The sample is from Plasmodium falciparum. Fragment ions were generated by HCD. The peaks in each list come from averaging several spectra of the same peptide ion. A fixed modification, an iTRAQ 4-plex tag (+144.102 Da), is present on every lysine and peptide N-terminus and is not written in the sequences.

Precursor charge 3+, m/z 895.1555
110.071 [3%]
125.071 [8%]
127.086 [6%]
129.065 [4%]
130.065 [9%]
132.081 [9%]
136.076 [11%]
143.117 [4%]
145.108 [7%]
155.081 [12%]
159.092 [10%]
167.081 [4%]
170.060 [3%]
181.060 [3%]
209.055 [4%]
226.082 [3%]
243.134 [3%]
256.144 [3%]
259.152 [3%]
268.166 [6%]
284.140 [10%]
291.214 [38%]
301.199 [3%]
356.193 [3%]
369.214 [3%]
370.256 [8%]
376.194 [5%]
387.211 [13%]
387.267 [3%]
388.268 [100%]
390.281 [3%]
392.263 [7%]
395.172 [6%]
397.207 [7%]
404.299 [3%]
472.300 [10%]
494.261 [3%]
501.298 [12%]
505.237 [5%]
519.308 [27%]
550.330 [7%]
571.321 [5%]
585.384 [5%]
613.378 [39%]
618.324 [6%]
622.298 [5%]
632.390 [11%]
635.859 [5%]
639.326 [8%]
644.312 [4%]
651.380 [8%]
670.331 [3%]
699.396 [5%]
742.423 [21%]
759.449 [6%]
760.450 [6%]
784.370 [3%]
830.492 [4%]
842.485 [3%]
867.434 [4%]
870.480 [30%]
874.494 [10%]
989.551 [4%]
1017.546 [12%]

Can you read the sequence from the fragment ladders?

The neutral mass is 2682.445 Da for the 3+ precursor at m/z 895.1555.

y series from the C-terminal end, starting value H2O + H+ (19.018):
y1 291.214: +272.196 = K(+144.10)
y2 388.268: +97.054 = P
y3 519.308: +131.040 = M
y4 632.390: +113.082 = L/I
y5 760.450: +128.060 = Q
y6 874.494: +114.044 = N
Delta mass, final y ion to intact peptide (MH+): 1808.96 = a gap that this step does not resolve

b fragments, read from the N-terminus, starting with one proton (1.007):
b1 259.152: +258.145 = N with the terminal +144.10
b2 387.211: +128.059 = Q
b4 613.378: +226.167 = a mass that would fit L/I + L/I
b5 742.423: +129.045 = E
b6 870.480: +128.057 = Q
b7 1017.546: +147.066 = F

The complement of y 874.494 lies 792.42 from b 1017.546: a gap that this step does not resolve

These steps get as far as NQ<226.167>EQF<792.42>NQLMPK, leaving the gaps open. L stands for leucine or isoleucine, which have the same mass.

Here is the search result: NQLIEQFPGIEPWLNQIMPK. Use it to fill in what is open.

226.167 Da is LI, whose residues add up to 226.168.
792.42 Da is PGIEPWL, whose residues add up to 792.417.
Calculated mass 2682.445 Da; observed 2682.445 Da.

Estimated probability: 99%
Assignments:
ion	m/z
PG-28 internal	127.086
tag ion	145.108
PG internal	155.081
immonium W	159.092
IE internal	243.134
PW-28 internal	256.144
b1	259.152
PGI internal	268.166
PW internal	284.140
y1	291.214
LNQ internal	356.193
y2-18	370.256
b2	387.211
y2	388.268
PGIE internal	397.207
a3	472.300
PGIEP internal	494.261
y3-18	501.298
y3	519.308
a4	585.384
b4	613.378
y4	632.390
y9^2	635.859
PWLNQ internal	639.326
b5	742.423
y5	760.450
a6	842.485
b6	870.480
y6	874.494
a7	989.551
b7	1017.546